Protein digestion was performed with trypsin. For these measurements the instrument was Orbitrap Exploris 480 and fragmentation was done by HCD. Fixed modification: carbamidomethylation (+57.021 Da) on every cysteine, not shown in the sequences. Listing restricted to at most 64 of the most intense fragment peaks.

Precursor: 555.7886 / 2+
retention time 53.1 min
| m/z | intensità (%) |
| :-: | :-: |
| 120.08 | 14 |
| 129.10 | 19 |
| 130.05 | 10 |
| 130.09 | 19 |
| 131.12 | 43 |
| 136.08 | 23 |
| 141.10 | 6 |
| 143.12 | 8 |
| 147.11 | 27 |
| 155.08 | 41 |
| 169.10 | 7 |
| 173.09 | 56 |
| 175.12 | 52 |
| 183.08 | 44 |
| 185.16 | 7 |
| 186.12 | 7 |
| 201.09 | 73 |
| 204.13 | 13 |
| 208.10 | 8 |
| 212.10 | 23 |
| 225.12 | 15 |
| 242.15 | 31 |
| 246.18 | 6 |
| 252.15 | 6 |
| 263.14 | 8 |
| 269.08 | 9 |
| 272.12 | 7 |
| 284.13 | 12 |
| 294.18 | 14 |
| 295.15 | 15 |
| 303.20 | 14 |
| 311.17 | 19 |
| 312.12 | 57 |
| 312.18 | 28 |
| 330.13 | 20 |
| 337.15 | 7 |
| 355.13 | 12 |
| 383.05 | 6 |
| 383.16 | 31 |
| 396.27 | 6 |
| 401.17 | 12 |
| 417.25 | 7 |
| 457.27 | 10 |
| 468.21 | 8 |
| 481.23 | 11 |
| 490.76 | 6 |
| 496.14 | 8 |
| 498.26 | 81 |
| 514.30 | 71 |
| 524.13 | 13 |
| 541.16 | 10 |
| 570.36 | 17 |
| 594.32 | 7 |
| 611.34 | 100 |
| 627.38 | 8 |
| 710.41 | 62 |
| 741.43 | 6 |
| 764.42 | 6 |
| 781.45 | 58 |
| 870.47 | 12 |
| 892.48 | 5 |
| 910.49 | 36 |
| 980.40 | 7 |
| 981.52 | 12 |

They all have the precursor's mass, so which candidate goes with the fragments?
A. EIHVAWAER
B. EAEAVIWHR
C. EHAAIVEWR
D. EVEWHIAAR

B, EAEAVIWHR.

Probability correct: 99%
Assigned peaks: 611.34 y4, 498.26 y3, 201.09 b2, 710.41 y5, 781.45 y6, 312.12 b3-H2O, 173.09 a2, 175.12 y1, 183.08 b2-H2O, 910.49 y7, 383.16 b4-H2O, 312.18 y2, 330.13 b3, 295.15 y2-NH3, 401.17 b4, 481.23 y3-NH3, 594.32 y4-NH3, 272.12 int(AEA), 764.42 y6-NH3, 892.48 y7-H2O